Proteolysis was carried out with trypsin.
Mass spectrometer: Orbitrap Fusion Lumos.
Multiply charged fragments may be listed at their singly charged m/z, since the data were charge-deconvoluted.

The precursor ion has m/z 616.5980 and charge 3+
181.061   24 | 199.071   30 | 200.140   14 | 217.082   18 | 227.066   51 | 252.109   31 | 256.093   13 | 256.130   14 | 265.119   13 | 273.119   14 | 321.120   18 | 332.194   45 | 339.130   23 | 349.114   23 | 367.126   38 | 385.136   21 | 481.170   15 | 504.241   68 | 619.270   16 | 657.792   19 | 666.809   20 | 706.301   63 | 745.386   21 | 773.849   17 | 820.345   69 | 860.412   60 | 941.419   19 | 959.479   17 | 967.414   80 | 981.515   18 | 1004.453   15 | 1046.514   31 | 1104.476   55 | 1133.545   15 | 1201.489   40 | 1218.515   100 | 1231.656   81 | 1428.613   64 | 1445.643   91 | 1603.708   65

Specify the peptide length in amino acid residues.
17 residues.

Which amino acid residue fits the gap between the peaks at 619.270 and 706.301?
Spacing 87.031 -> serine (S), residue mass 87.032.

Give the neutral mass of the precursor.
It comes to 1846.772 Da, via (m/z − 1.00728) × 3.

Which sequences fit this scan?
EDGTNINHFNSDGDGQK
How sure: near certain
Alternatives: none

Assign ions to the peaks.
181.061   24 ? | 199.071   30 ? | 200.140   14 ? | 217.082   18 a2 | 227.066   51 b2-H2O | 252.109   31 NH internal | 256.093   13 ? | 256.130   14 ? | 265.119   13 ? | 273.119   14 GTN internal | 321.120   18 ? | 332.194   45 y3 | 339.130   23 ? | 349.114   23 ? | 367.126   38 ? | 385.136   21 b4-H2O | 481.170   15 ? | 504.241   68 y5 | 619.270   16 y6 | 657.792   19 y12-NH3++ | 666.809   20 ? | 706.301   63 y7 | 745.386   21 ? | 773.849   17 y14++ | 820.345   69 y8 | 860.412   60 ? | 941.419   19 ? | 959.479   17 ? | 967.414   80 y9 | 981.515   18 ? | 1004.453   15 ? | 1046.514   31 ? | 1104.476   55 y10 | 1133.545   15 ? | 1201.489   40 y11-NH3 | 1218.515   100 y11 | 1231.656   81 ? | 1428.613   64 y13-NH3 | 1445.643   91 y13 | 1603.708   65 y15

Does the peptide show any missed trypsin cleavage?
None.

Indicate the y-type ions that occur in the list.
y3, y5, y6, y7, y8, y9, y10, y11, y13, y14 and y15.